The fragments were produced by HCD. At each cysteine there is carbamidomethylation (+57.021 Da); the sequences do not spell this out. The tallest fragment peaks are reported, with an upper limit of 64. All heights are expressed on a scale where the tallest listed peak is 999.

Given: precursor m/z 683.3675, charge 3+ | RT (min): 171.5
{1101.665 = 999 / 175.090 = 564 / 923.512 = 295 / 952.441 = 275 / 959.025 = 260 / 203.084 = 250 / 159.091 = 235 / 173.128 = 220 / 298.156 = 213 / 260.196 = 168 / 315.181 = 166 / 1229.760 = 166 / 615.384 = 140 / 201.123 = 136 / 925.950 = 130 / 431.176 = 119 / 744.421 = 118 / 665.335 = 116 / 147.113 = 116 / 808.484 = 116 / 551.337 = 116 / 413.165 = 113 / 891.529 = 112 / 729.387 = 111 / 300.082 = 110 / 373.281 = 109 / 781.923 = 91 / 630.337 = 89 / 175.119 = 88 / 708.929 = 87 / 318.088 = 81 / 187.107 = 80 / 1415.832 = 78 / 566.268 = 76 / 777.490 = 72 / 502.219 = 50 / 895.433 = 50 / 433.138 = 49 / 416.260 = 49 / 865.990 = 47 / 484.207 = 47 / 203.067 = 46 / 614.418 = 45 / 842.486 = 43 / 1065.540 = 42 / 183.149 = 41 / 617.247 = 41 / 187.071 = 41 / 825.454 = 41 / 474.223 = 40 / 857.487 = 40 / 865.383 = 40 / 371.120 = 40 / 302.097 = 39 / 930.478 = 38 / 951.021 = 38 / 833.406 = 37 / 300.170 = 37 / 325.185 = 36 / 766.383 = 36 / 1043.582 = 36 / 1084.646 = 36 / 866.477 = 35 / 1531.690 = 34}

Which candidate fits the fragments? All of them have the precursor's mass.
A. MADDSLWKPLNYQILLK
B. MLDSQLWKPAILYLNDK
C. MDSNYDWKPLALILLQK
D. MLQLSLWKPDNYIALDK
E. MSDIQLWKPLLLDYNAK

A = MADDSLWKPLNYQILLK.

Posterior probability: 99%
What each peak is: 147.113 [y1 +K]; 260.196 [y2 +L]; 373.281 [y3 +L]; 614.418 [y5 +QI]; 777.490 [y6 +Y]; 891.529 [y7 +N]; 1101.665 [y9 +PL]; 551.337 [y9^2+]; 1229.760 [y10 +K]; 615.384 [y10^2+]; 1415.832 [y11 +W]; 808.484 [y13^2+ +SL]; 865.990 [y14^2+ +D]; 923.512 [y15^2+ +D]; 959.025 [y16^2+ +A]; 203.084 [b2 +MA]; 433.138 [b4 +DD]; 474.223 [b8^2+]; 1084.646 [y9-NH3]; 857.487 [y14-NH3^2+]; 175.090 [a2]; 173.128 [int. SL-CO]; 187.071 [int. AD]; 201.123 [int. SL]; 203.067 [int. DS]; 300.170 [int. LW]; 302.097 [int. ADD]; 315.181 [int. WK]; 325.185 [int. PLN]; 431.176 [int. DDSL]; 729.387 [int. PLNYQI]; 159.091 [immonium W]